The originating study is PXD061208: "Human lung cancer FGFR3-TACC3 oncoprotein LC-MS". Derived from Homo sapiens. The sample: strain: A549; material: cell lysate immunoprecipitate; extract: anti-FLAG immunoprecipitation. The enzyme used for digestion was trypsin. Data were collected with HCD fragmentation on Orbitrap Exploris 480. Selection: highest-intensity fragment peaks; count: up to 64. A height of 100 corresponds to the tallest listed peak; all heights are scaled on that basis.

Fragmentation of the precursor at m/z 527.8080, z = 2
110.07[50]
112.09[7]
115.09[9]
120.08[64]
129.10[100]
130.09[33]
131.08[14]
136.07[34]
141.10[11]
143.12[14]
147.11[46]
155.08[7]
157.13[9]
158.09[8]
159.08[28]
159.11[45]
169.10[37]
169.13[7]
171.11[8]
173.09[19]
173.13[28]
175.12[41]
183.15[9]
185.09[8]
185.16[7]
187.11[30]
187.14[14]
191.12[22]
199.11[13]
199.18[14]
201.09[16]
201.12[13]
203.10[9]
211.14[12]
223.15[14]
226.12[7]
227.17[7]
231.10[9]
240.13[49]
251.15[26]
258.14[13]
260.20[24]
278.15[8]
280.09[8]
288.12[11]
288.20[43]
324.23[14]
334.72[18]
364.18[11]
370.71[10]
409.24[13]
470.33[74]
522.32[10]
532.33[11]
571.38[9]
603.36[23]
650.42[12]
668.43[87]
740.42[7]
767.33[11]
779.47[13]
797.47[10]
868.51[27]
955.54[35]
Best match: VSAEPTPLLK, probability 0.99
Mods: none | Elemental formula: C48H83N11O15 | Calculated monoisotopic mass: 1053.6070 Da | Explained intensity: 51% | Protein: Transcription factor Gibbin (AHDC1, Q5TGY3) | Species: Homo sapiens | Observed mass: 1053.601 Da | Stretches of unproven order: P7-L8
Interpreted peaks: 129.10 [y1-H2O], 130.09 [y1-NH3], 147.11 [y1], 159.11 [a2], 169.10 [b2-H2O], 187.11 [b2], 240.13 [b3-H2O], 258.14 [b3], 260.20 [y2], 288.12 [int(SAE)], 324.23 [int(PLL)], 334.72 [y6++], 409.24 [int(PTPL)], 470.33 [y4], 522.32 [int(PTPLL)], 571.38 [y5], 650.42 [y6-H2O], 668.43 [y6], 779.47 [y7-H2O], 797.47 [y7], 868.51 [y8], 955.54 [y9]